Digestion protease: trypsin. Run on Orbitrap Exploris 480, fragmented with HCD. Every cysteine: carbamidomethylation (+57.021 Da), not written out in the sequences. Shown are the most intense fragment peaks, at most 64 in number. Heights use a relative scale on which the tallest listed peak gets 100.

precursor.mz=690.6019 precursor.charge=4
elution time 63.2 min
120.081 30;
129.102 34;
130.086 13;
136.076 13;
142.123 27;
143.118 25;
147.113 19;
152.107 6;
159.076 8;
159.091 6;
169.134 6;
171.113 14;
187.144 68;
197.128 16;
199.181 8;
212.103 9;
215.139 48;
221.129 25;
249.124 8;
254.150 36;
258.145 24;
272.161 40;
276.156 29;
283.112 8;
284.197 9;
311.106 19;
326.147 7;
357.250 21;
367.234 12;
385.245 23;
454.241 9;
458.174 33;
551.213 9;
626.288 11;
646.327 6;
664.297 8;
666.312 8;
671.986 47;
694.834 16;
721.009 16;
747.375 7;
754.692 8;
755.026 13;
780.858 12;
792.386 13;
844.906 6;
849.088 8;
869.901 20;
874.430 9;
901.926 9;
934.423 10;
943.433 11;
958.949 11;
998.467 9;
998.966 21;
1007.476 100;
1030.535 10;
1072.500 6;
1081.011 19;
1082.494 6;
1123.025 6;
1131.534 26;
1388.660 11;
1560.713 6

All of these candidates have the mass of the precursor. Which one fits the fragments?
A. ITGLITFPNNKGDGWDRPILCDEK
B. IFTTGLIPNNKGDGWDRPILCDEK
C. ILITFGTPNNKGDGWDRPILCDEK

A, which is ITGLITFPNNKGDGWDRPILCDEK.

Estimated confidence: 99%
Fragment ions:
120.081: imm. F
129.102: y1-18
130.086: y1-17
143.118: GL-28 internal
147.113: y1
159.076: TG internal
159.091: imm. W
171.113: GL internal
187.144: a2
197.128: b2-18
212.103: PN internal
215.139: b2
221.129: TF-28 internal
249.124: TF internal
254.150: b3-18
258.145: y2-18
272.161: b3
276.156: y2
284.197: GLI internal
326.147: PNN internal
357.250: a4
367.234: b4-18
385.245: b4
454.241: PNNK internal
551.213: y4
626.288: PNNKGD internal
664.297: y5
671.986: y17(3+)
694.834: y11(2+)
721.009: y18(3+)
754.692: y19(3+)
755.026: y19(3+) iso1
780.858: y13(2+)
792.386: y20(3+)
844.906: y14(2+)
849.088: y22(3+)
874.430: y7
901.926: y15(2+)
958.949: y16(2+)
998.467: y17-18(2+)
998.966: y17-17(2+)
1007.476: y17(2+)
1030.535: y8
1072.500: y18-17(2+)
1081.011: y18(2+)
1123.025: y19-17(2+)
1131.534: y19(2+)
1388.660: y11
1560.713: y13